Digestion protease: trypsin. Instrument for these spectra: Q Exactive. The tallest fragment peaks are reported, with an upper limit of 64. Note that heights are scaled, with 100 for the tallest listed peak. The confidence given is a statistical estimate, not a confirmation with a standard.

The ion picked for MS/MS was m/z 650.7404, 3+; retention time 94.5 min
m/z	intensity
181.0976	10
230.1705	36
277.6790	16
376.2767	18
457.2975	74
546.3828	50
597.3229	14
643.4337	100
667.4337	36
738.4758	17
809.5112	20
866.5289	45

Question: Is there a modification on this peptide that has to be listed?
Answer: Yes. To report: a TMT 6/10/11-plex tag on the N-terminus and a TMT 6/10/11-plex tag on K15.

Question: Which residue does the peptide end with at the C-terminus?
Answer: Lysine [K].

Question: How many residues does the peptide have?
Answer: 15 residues in total.

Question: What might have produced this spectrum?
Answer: [+229.1629]-LNPLAAGLNLTPGLK[+229.1629]
Posterior probability: 99%

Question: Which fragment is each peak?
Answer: 230.1705 (whole tag), 376.2767 (y1), 457.2975 (b2), 546.3828 (y3), 643.4337 (y4), 667.4337 (b4), 738.4758 (b5), 809.5112 (b6), 866.5289 (b7)

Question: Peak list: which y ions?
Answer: y1, y3 and y4.

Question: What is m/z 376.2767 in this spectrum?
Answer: The peak at m/z 376.2767 is the ion y1, which here means the last residue (K), charge 1+.

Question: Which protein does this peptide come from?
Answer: Serine/arginine-rich splicing factor 11 (srsf11, Q803U8), residues 171 to 185.